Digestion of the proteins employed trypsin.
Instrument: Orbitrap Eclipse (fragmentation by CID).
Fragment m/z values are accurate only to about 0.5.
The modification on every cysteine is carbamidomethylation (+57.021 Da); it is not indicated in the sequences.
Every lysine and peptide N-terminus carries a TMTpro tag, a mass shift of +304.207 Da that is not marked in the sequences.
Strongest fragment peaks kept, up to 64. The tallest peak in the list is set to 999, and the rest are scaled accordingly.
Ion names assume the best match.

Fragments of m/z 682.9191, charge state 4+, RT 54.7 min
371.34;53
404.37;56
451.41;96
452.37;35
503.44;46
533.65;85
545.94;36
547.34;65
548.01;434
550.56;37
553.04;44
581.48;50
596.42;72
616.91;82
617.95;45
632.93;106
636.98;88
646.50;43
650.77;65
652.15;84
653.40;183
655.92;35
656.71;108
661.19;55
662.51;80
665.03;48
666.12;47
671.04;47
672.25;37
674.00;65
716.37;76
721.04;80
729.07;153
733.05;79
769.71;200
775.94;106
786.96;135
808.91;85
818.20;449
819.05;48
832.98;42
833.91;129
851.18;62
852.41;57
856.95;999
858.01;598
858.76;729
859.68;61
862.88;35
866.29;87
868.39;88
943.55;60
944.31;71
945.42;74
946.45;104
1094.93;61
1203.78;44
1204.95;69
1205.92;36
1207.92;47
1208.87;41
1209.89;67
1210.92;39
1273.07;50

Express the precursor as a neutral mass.
Applying (m/z − 1.00728) × 4 yields 2727.647 Da.

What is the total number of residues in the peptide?
Length: 17 residues.

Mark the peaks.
[(371.34, "y3 +PVR"), (636.98, "y9^2"), (721.04, "y11^2 +PA"), (769.71, "y12^2 +P"), (818.20, "y13^2 +P"), (775.94, "y16^3 +EEK"), (404.37, "b1 +V"), (662.51, "b3 +EE"), (548.01, "b4^2 +K"), (596.42, "b5^2 +P"), (729.07, "b8^2 +PPA"), (786.96, "b14^3"), (808.91, "y13-H2O^2")]

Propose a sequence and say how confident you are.
VEEKPPPAPSIATKPVR 99%